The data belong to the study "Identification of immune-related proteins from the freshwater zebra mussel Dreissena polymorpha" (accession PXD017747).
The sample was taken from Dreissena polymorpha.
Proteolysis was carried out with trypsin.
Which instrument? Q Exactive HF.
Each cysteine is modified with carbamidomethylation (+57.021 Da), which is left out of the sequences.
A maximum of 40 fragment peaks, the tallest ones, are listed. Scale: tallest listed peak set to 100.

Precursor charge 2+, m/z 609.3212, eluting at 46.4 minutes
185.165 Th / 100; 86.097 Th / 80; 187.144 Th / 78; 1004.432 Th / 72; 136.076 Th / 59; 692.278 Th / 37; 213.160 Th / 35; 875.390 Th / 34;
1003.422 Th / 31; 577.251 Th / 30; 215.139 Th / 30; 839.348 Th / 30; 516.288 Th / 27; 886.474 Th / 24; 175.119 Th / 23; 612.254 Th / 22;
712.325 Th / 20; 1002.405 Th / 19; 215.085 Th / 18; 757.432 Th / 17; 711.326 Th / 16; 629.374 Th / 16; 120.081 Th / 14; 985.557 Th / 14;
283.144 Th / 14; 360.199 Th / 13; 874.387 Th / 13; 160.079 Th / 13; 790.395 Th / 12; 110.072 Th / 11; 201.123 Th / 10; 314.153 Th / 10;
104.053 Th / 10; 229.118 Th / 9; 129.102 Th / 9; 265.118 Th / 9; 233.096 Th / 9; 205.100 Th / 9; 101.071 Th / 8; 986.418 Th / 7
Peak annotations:
immonium L/I 86.097
y5+ 516.288
y8+ 886.474
y1+ 175.119
b2-H2O+ 215.085
y7+ 757.432
y6+ 629.374
y3+ 360.199
b3-H2O+ 314.153
immonium M 104.053
b2+ 233.096
a2+ 205.100
immonium Q 101.071
Putative peptide: MTVEQIGVGQR (confidence 99%)
Chemical formula: C50H88N16O17S; Matched intensity: 26%; Bond coverage: 7 of 10; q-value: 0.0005; Order taken from the database: M1-T2, G7-V8, G9-Q10